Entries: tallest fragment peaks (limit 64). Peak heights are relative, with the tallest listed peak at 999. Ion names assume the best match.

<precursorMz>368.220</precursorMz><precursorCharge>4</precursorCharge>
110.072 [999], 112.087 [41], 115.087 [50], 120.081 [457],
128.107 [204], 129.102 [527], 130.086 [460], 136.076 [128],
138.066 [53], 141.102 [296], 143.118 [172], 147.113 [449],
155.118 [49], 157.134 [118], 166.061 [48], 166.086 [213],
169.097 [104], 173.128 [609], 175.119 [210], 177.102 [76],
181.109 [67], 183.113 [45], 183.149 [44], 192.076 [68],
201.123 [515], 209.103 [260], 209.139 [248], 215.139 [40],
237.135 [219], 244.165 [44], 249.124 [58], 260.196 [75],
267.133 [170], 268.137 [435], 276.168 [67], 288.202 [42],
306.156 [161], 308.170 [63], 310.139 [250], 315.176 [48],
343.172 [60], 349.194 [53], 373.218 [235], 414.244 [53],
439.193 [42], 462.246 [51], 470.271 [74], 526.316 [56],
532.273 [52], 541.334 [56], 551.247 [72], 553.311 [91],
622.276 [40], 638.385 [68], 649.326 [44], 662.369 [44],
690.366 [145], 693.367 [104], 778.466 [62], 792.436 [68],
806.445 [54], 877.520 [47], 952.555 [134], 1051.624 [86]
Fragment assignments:
- y1, 147.113
- y2, 260.196
- y5, 541.334
- y6, 638.385
- y9, 952.555
- y10, 1051.624
- y10²⁺, 526.316
- y1-H2O, 129.102
- y1-NH3, 130.086
- b11-H2O²⁺, 553.311
- a2, 183.149
- PAH internal, 306.156
- AHV internal, 308.170
- TGR internal, 315.176
- VTGR internal, 414.244
- immonium H, 110.072
- immonium R-NH3, 112.087
Assignment: IPAHVTGRPPPSLK
Match probability: 0.90
PTMs: none
Formula: C67H112N20O17
Calculated mass: 1468.8514 Da
Cleavages seen: 6 of 13
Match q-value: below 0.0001
Species: Danio rerio
Neutral mass: 1468.851 Da
Apparently also in the isolation window: ARDPIHPPDPPTR/4 at m/z 367.95, with y1 175.119, y2 276.168, b3 343.172, y3 373.218, y4 470.271, b6 690.366

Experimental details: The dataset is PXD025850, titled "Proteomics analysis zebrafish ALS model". This one is from Danio rerio. Sample conditions: material: whole larvae; time: 6 days post fertilization. Peptides were produced with trypsin as the protease. The experiment used Q Exactive as its mass spectrometer.